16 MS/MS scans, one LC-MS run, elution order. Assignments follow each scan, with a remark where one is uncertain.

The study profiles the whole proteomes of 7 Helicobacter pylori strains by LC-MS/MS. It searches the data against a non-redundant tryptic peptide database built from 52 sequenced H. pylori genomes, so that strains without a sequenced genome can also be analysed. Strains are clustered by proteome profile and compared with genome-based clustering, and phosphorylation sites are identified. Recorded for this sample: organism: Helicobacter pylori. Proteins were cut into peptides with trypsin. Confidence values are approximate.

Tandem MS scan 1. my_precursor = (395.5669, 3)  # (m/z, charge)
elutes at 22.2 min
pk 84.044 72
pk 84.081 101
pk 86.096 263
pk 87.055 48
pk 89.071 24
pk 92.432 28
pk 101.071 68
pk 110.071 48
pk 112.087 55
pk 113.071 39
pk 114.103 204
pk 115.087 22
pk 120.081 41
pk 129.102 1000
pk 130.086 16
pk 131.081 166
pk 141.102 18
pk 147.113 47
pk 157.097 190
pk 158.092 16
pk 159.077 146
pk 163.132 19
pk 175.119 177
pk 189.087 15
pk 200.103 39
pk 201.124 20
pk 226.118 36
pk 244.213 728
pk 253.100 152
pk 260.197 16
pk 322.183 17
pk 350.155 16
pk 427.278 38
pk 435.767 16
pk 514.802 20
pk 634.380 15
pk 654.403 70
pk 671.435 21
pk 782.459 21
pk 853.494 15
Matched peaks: 84.044 Q-NH3 immonium, 86.096 L/I immonium, 101.071 Q immonium, 112.087 R-NH3 immonium, 129.102 a(2), 131.081 internal-SA-CO, 157.097 b(2), 158.092 y(1)-NH3, 159.077 internal-SA, 175.119 y(1), 200.103 internal-AQ, 226.118 b(3)-H2O, 427.278 y(3)-NH3, 435.767 y(8)(2+), 514.802 y(10)(2+), 654.403 y(6)-NH3, 671.435 y(6), 782.459 y(7)-NH3, 853.494 y(8)-NH3
Proposed peptide: GVSAAQGGIIRR
Probability: 85%
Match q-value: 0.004
Source protein: Uridylate kinase (pyrH, P56106)

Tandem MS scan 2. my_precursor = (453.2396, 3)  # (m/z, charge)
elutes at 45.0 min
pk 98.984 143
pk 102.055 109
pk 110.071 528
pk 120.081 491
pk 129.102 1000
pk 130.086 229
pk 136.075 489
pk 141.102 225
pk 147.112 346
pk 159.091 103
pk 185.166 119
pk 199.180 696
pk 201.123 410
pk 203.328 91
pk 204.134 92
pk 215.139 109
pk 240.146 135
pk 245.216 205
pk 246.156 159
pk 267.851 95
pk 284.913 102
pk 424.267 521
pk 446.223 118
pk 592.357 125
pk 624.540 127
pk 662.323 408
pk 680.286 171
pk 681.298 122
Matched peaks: nothing assigned
Proposed peptide: no reliable match

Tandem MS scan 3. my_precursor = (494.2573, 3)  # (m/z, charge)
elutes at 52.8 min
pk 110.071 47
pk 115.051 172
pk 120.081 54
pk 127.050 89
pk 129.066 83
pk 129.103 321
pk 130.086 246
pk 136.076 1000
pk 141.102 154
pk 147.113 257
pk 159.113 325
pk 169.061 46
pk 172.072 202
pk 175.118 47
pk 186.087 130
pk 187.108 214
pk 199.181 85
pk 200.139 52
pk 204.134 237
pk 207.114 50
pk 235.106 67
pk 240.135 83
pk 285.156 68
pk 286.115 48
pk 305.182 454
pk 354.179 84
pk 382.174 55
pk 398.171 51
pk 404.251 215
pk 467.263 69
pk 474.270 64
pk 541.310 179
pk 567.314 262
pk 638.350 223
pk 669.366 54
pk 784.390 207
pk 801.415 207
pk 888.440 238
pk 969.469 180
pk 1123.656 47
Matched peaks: 110.071 H immonium, 115.051 b(2), 129.103 y(1)-H2O, 130.086 y(1)-NH3, 147.113 y(1), 172.072 b(3), 285.156 internal-GNL, 286.115 b(4), 382.174 b(5)-NH3, 541.310 y(5), 669.366 y(6), 784.390 y(7), 969.469 y(9)
Proposed peptide: GGGNLLGQDQSGHIK
Probability: 99%
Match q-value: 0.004
Source protein: Transcription-repair-coupling factor (mfd, O26066)

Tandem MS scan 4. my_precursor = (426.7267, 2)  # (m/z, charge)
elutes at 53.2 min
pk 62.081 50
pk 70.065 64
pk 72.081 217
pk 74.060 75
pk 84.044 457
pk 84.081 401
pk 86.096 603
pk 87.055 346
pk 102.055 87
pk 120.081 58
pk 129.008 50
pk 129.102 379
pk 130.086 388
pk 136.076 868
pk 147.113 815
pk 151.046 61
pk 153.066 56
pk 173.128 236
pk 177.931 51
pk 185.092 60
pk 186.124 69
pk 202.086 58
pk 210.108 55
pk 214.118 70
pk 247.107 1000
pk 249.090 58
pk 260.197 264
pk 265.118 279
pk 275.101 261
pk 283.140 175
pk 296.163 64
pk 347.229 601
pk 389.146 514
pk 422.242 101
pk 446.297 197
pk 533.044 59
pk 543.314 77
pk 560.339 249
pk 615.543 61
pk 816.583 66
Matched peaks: 72.081 V immonium, 84.044 E-H2O immonium, 84.081 K-NH3 immonium, 86.096 L/I immonium, 87.055 N immonium, 102.055 a(1), 129.102 y(1)-H2O, 130.086 y(1)-NH3, 136.076 Y immonium, 147.113 y(1), 186.124 internal-NV-CO, 214.118 internal-NV, 260.197 y(2), 265.118 a(2), 275.101 b(2)-H2O, 347.229 y(3), 389.146 b(3)-H2O, 446.297 y(4), 543.314 y(5)-NH3, 560.339 y(5)
Proposed peptide: EYNVSIK
Probability: 95%
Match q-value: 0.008
Source protein: Translation initiation factor IF-2 (infB, P55972)

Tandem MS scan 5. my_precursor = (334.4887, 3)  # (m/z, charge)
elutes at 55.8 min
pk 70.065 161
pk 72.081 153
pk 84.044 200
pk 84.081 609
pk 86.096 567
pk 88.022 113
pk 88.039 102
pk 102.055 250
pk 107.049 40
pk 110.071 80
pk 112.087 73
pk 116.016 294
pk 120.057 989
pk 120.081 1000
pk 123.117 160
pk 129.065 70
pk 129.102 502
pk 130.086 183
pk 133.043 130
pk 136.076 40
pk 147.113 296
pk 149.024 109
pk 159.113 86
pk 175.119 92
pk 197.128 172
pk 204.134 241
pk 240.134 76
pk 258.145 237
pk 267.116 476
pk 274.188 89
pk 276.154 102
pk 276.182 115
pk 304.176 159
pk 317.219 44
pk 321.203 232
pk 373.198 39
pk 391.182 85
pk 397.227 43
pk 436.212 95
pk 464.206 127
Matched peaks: 84.044 E-H2O immonium, 84.081 K-NH3 immonium, 88.039 D immonium, 102.055 E immonium, 112.087 R-NH3 immonium, 120.081 F immonium, 129.102 y(1)-H2O, 130.086 y(1)-NH3, 133.043 C(cam) immonium, 147.113 y(1), 258.145 y(2)-H2O, 276.154 y(2), 276.182 a(2), 304.176 b(2), 391.182 y(3), 436.212 a(3), 464.206 b(3)
Proposed peptide: RFC(+57.02)FDEK
Probability: 99%
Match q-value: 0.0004
Source protein: Carboxy-S-adenosyl-L-methionine synthase (cmoA, O25150)

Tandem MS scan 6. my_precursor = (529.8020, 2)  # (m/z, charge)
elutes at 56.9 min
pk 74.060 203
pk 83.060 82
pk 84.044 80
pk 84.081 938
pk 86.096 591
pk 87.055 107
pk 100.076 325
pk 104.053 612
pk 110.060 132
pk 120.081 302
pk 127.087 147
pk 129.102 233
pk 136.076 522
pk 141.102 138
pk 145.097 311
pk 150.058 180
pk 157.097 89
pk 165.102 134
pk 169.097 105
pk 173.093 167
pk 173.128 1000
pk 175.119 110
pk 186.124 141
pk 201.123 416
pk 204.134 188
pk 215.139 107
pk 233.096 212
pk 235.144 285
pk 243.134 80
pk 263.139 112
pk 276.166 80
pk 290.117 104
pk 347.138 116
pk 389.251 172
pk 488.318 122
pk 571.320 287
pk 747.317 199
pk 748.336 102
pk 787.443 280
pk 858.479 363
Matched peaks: nothing assigned
Proposed peptide: not identified

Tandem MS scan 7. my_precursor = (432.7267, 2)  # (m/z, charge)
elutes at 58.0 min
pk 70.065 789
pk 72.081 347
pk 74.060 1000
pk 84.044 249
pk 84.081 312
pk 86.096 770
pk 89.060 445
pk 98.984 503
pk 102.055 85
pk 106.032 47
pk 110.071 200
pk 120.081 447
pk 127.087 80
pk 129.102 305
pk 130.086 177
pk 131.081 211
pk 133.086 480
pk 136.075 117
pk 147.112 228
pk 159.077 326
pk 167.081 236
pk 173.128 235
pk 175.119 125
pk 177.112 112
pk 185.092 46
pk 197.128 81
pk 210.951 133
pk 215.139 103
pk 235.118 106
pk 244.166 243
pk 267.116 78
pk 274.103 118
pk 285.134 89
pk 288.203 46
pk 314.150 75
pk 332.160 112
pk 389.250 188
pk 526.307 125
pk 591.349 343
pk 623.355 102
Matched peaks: 70.065 P immonium, 74.060 a(1), 84.081 K-NH3 immonium, 86.096 L/I immonium, 120.081 F immonium, 129.102 y(1)-H2O, 130.086 y(1)-NH3, 131.081 a(2), 147.112 y(1), 159.077 b(2), 167.081 internal-PS-H2O, 185.092 internal-PS, 274.103 b(3), 314.150 internal-PSF-H2O, 332.160 internal-PSF, 591.349 y(5)
Proposed peptide: TGDPSFIK
Probability: 80%

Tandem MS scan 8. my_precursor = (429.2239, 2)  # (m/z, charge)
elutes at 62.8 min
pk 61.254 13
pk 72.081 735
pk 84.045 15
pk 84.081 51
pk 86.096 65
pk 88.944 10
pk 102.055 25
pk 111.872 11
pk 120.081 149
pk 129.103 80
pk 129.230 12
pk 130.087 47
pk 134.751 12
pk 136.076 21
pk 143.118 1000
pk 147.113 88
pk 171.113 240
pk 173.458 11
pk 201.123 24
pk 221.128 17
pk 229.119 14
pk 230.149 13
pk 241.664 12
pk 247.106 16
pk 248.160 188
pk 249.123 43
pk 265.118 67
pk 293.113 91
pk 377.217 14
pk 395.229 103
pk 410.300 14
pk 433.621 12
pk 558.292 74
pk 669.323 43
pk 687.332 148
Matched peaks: 72.081 V immonium, 84.045 E-H2O immonium, 84.081 K-NH3 immonium, 102.055 E immonium, 120.081 F immonium, 129.103 y(1)-H2O, 130.087 y(1)-NH3, 136.076 Y immonium, 143.118 a(2), 147.113 y(1), 171.113 b(2), 201.123 internal-VE-CO, 221.128 internal-FT-CO, 229.119 internal-VE, 230.149 y(2)-H2O, 248.160 y(2), 249.123 internal-FT, 265.118 internal-EY-CO, 293.113 internal-EY, 377.217 y(3)-H2O, 395.229 y(3), 558.292 y(4), 669.323 y(5)-H2O, 687.332 y(5)
Proposed peptide: AVEYFTK
Probability: 99%
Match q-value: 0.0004
Source protein: Putative beta-lactamase HcpC (hcpC, O25728)

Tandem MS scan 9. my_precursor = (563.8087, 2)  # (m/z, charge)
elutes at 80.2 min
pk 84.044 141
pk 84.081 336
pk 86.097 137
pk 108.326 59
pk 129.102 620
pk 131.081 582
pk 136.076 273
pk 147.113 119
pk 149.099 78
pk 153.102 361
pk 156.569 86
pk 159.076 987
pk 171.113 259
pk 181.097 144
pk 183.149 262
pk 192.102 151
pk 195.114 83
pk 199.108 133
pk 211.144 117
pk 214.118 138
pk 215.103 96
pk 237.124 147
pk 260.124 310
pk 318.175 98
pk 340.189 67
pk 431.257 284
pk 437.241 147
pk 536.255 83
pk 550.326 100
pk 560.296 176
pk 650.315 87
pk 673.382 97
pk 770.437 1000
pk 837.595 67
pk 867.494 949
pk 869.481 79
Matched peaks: 84.044 E-H2O immonium, 84.081 K-NH3 immonium, 86.097 L/I immonium, 129.102 y(1)-H2O, 131.081 a(2), 147.113 y(1), 159.076 b(2), 171.113 internal-IG, 181.097 internal-TP-H2O, 183.149 internal-PI-CO, 199.108 internal-TP, 211.144 internal-PI, 260.124 b(3), 318.175 y(3), 431.257 y(4), 560.296 y(5), 673.382 y(6), 770.437 y(7), 867.494 y(8)
Proposed peptide: SATPPIEIGNK
Probability: 99%
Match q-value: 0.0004
Source protein: Aspartate--tRNA(Asp/Asn) ligase (aspS, P56459)

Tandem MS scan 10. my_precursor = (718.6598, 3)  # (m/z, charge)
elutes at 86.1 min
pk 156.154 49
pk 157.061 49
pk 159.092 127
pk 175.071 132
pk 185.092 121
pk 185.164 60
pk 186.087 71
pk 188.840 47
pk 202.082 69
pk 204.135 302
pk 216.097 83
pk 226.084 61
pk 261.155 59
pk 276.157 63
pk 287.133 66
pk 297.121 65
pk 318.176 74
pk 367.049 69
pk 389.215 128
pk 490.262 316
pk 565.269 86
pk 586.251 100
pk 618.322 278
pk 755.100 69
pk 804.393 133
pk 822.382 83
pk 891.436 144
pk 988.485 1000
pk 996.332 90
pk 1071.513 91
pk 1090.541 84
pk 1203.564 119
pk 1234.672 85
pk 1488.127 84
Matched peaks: 157.061 b(2)-H2O, 159.092 W immonium, 175.071 b(2), 185.092 internal-PS, 186.087 internal-AGG, 202.082 internal-NS, 204.135 y(2), 216.097 internal-TN, 261.155 y(3), 287.133 internal-TAGG, 318.176 y(4), 389.215 y(5), 490.262 y(6), 618.322 y(7), 804.393 y(8), 891.436 y(9), 988.485 y(10), 1071.513 y(11)-H2O, 1203.564 y(12)
Proposed peptide: SSSGNSGTATTNTPSWQTAGGGK
Probability: 99%
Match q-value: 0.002
Source protein: SabA N-terminal extracellular adhesion domain-containing protein (DD776_03920, A0A496JC59)

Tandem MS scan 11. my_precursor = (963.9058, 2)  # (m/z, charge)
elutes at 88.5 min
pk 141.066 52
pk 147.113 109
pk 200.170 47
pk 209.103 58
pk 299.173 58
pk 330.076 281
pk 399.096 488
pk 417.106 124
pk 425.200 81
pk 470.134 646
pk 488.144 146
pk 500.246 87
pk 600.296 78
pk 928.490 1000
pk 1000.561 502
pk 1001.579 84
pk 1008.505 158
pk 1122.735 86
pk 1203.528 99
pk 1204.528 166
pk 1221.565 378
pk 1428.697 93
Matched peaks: nothing assigned
Proposed peptide: no reliable match

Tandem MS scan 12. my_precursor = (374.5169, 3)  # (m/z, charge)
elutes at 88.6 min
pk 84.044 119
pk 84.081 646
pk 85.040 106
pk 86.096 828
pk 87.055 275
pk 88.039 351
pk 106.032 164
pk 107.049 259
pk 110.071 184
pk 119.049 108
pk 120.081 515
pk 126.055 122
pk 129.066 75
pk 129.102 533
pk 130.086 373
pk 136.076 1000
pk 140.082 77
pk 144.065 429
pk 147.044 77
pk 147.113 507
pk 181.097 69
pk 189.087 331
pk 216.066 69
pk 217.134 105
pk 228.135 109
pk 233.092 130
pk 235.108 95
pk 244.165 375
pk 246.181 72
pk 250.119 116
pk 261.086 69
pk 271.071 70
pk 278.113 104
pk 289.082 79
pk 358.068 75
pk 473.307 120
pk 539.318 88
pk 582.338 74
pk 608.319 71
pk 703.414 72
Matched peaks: 84.081 K-NH3 immonium, 86.096 L/I immonium, 87.055 a(1), 88.039 D immonium, 110.071 H immonium, 120.081 F immonium, 129.102 y(1)-H2O, 130.086 y(1)-NH3, 136.076 Y immonium, 147.113 y(1), 250.119 a(2), 261.086 b(2)-NH3, 278.113 b(2), 582.338 y(5)
Proposed peptide: NYDFNHALK
Probability: 50%

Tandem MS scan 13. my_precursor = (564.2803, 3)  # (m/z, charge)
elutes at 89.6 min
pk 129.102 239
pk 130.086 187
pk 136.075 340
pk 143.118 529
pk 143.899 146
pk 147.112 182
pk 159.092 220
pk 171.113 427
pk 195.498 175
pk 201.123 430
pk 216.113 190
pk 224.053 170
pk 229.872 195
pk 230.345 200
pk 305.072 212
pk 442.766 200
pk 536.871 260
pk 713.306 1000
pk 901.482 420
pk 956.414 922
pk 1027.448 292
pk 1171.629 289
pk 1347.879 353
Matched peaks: nothing assigned
Proposed peptide: none found

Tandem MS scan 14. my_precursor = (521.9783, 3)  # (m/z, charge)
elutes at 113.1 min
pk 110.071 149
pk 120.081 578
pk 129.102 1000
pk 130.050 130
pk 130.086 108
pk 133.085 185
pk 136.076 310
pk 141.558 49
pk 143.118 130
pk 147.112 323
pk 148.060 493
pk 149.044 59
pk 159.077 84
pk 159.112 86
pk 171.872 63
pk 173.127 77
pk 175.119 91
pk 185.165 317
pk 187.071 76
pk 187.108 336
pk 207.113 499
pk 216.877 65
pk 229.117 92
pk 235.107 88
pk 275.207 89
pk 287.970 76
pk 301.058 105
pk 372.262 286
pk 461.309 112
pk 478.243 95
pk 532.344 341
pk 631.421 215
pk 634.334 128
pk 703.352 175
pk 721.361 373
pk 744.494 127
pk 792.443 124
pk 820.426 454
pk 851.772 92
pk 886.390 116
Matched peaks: 129.102 y(1)-H2O, 130.086 y(1)-NH3, 136.076 Y immonium, 147.112 y(1), 275.207 y(2), 461.309 y(4), 478.243 b(4), 532.344 y(5), 631.421 y(6), 634.334 b(6), 703.352 b(7)-H2O, 721.361 b(7), 744.494 y(7), 820.426 b(8)
Proposed peptide: RYASVGSVIVASVKK
Probability: 99%
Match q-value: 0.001
Source protein: Large ribosomal subunit protein uL14 (rplN, P56039)

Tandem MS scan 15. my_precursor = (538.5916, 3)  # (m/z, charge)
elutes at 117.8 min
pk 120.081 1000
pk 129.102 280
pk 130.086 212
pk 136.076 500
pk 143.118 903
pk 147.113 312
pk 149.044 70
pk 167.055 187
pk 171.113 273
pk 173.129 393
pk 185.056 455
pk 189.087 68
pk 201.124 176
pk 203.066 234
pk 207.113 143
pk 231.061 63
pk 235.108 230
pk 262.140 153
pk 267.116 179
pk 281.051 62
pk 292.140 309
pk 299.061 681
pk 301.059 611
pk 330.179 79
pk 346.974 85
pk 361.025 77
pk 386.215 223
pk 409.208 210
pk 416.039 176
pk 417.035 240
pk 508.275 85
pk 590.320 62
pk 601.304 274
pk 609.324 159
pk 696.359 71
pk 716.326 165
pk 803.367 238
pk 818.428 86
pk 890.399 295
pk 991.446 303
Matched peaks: nothing assigned
Proposed peptide: not identified

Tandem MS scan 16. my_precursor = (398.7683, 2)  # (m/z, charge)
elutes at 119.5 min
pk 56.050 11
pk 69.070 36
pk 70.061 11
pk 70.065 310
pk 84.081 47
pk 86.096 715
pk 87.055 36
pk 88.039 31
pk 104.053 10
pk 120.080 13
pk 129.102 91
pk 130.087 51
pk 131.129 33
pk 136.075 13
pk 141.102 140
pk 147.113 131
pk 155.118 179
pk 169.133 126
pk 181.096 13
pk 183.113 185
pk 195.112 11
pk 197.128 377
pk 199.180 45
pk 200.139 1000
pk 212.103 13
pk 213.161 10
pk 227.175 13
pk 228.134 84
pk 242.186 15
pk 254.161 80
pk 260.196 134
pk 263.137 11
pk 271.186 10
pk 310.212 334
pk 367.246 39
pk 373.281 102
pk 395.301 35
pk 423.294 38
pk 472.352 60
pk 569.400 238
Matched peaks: 70.065 P immonium, 84.081 K-NH3 immonium, 86.096 L/I immonium, 87.055 a(1), 129.102 y(1)-H2O, 130.087 y(1)-NH3, 147.113 y(1), 169.133 internal-PV-CO, 197.128 internal-PV, 199.180 internal-II-CO, 200.139 a(2), 213.161 internal-VI, 227.175 internal-II, 228.134 b(2), 242.186 y(2)-H2O, 260.196 y(2), 310.212 internal-IPV, 373.281 y(3), 423.294 internal-IPVI, 472.352 y(4), 569.400 y(5)
Proposed peptide: NIPVIIK
Probability: 85%
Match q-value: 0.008
Source protein: Translation initiation factor IF-2 (infB, Q9ZM46)